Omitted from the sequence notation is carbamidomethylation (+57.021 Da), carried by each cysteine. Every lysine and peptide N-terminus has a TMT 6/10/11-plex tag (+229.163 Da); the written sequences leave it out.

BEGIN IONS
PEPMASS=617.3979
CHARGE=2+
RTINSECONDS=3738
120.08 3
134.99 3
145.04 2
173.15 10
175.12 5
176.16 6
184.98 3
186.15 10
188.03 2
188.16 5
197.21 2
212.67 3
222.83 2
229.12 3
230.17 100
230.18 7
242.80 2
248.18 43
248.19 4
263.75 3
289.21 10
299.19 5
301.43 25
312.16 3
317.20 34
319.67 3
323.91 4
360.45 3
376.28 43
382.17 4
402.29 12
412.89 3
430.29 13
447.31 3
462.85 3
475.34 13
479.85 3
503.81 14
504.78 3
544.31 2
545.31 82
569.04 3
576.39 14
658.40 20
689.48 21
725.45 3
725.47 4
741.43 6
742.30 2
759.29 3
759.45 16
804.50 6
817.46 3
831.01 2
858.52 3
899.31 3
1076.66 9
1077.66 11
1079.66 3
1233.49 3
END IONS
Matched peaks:
| m/z | ion |
|---|---|
| 229.12 | internal ID |
| 230.17 | intact tag |
| 289.21 | a1 |
| 317.20 | b1 |
| 376.28 | y1 |
| 402.29 | a2 |
| 430.29 | b2 |
| 475.34 | y2 |
| 545.31 | b3 |
| 576.39 | y3 |
| 658.40 | b4 |
| 689.48 | y4 |
| 741.43 | b5-H2O |
| 759.45 | b5 |
| 804.50 | y5 |
| 858.52 | b6 |
Peptide: SIDLTVK (good, 90%); alternatively SLDLTVK (speculative, 10%)
I/L variants: identical fragment masses.
Formula: C50[13C]8H102N10[15N]2O16 | Explained intensity: 62% | Cleavages seen: 6 of 6 | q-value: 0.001 | Measured neutral mass: 1232.781 Da | Residues whose order the peaks leave open: none

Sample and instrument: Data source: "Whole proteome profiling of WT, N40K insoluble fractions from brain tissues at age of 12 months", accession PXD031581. The origin of the sample is Mus musculus. Sample conditions: run type: fraction series; material: hippocampus; time: 12 months of age; extract: RIPA-insoluble fraction (8 M urea, 2% SDS); tmt mix: wild type and N40K transgenic; fraction: 15. The digestion used trypsin. Acquisition details: instrument Q Exactive HF, fragmentation HCD.